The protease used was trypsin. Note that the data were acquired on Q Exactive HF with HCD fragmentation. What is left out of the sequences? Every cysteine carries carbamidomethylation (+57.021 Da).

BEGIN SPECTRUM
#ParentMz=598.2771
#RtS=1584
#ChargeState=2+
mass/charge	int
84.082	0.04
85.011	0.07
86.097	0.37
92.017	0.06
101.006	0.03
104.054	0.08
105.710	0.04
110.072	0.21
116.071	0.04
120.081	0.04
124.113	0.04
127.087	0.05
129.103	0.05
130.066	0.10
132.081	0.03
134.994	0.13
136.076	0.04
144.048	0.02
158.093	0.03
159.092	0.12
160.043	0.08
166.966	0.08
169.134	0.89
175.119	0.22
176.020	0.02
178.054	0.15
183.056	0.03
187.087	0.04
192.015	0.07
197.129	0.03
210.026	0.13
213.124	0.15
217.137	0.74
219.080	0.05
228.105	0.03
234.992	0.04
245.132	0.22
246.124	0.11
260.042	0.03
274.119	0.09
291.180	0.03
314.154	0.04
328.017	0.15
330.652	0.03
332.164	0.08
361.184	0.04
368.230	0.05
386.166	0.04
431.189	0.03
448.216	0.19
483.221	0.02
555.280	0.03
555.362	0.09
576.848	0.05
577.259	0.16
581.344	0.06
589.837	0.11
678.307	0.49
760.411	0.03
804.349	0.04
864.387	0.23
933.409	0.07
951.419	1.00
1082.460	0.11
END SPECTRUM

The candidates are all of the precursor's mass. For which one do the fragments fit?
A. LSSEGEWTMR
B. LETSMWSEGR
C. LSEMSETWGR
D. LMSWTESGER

Candidate D.

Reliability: almost certain, 99%
Ions assigned: 86.097 immonium L/I; 104.054 immonium M; 158.093 y1-NH3; 159.092 immonium W; 175.119 y1; 217.137 a2; 219.080 internal MS; 245.132 b2; 246.124 internal SW-CO; 274.119 internal SW; 314.154 b3-H2O; 330.652 y6-H2O++; 332.164 b3; 361.184 y3; 431.189 y4-NH3; 448.216 y4; 577.259 y5; 678.307 y6; 864.387 y7; 933.409 y8-H2O; 951.419 y8; 1082.460 y9